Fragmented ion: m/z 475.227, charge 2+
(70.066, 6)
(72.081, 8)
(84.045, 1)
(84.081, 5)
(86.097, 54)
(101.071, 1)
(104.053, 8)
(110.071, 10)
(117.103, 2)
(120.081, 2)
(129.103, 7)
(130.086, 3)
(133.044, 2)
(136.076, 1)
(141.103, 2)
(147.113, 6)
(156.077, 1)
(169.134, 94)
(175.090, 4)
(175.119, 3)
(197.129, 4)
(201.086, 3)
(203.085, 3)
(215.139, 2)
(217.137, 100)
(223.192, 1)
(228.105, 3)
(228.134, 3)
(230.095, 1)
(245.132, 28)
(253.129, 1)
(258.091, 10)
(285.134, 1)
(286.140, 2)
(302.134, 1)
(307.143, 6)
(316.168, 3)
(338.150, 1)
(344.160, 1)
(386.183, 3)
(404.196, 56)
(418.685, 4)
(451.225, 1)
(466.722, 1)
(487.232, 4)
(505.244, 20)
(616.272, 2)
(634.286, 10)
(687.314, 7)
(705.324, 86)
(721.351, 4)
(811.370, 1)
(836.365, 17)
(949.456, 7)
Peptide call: LMAETPC(+57.02)K
ID confidence: firm, 99%
Share of listed intensity explained: 75%; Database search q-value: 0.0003; Precursor neutral mass: 948.439 Da
Ion assignments:
(70.066, 6) (Imm-P)
(72.081, 8) (?)
(84.045, 1) (Imm-E-H2O)
(84.081, 5) (Imm-K-NH3)
(86.097, 54) (Imm-L/I)
(101.071, 1) (?)
(104.053, 8) (Imm-M)
(110.071, 10) (?)
(117.103, 2) (?)
(120.081, 2) (?)
(129.103, 7) (y1-H2O)
(130.086, 3) (y1-NH3)
(133.044, 2) (Imm-C(cam))
(136.076, 1) (?)
(141.103, 2) (?)
(147.113, 6) (y1)
(156.077, 1) (?)
(169.134, 94) (?)
(175.090, 4) (int(MA-CO))
(175.119, 3) (?)
(197.129, 4) (?)
(201.086, 3) (int(AE))
(203.085, 3) (int(MA))
(215.139, 2) (?)
(217.137, 100) (a2)
(223.192, 1) (?)
(228.105, 3) (?)
(228.134, 3) (?)
(230.095, 1) (int(PC(+57.02)-CO))
(245.132, 28) (b2)
(253.129, 1) (?)
(258.091, 10) (int(PC(+57.02)))
(285.134, 1) (?)
(286.140, 2) (?)
(302.134, 1) (int(AET))
(307.143, 6) (y2)
(316.168, 3) (b3)
(338.150, 1) (?)
(344.160, 1) (y6-H2O^2)
(386.183, 3) (y3-H2O)
(404.196, 56) (y3)
(418.685, 4) (y7^2)
(451.225, 1) (?)
(466.722, 1) (?)
(487.232, 4) (y4-H2O)
(505.244, 20) (y4)
(616.272, 2) (y5-H2O)
(634.286, 10) (y5)
(687.314, 7) (y6-H2O)
(705.324, 86) (y6)
(721.351, 4) (?)
(811.370, 1) (?)
(836.365, 17) (y7)
(949.456, 7) (?)

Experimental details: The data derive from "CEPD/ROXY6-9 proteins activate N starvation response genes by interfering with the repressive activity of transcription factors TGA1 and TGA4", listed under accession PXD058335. The specimen is from Arabidopsis thaliana. The digestion used trypsin. Instrument = Q Exactive HF. Charge deconvolution was applied to those fragments whose charge was readable.